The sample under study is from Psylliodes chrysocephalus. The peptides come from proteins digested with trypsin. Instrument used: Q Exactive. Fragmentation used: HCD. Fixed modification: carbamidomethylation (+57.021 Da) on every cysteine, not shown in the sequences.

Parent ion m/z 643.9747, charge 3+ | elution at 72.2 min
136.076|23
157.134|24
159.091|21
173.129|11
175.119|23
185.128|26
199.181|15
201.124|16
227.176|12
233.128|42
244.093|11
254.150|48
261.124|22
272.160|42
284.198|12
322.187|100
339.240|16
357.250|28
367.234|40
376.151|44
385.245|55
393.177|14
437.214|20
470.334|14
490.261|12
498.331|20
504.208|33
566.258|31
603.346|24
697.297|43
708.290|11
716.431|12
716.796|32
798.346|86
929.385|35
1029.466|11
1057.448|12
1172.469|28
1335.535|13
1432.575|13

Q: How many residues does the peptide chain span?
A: 16 residues long.

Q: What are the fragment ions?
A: 322.19 -> y2, 798.35 -> y6, 385.25 -> b4, 254.15 -> b3-H2O, 376.15 -> int PYD, 697.30 -> y5, 272.16 -> b3, 233.13 -> int PY-CO, 367.23 -> b4-H2O, 929.39 -> y7, 504.21 -> int PYDQ, 716.80 -> y11²⁺, 566.26 -> y4, 1172.47 -> y9, 357.25 -> a4, 185.13 -> b2, 157.13 -> a2, 136.08 -> immonium Y, 175.12 -> y1, 261.12 -> int PY, 437.21 -> y3, 498.33 -> b5, 201.12 -> int SL, 199.18 -> int LI-CO, 470.33 -> a5, 1432.58 -> y11, 1335.54 -> y10, 1057.45 -> y8, 227.18 -> int LI, 173.13 -> int SL-CO, 708.29 -> y11-NH3²⁺, 244.09 -> int DQ

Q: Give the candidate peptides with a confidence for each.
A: IASLIPYDQMTMEDFR - 99%

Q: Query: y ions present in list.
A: y1, y2, y3, y4, y5, y6, y7, y8, y9, y10 and y11.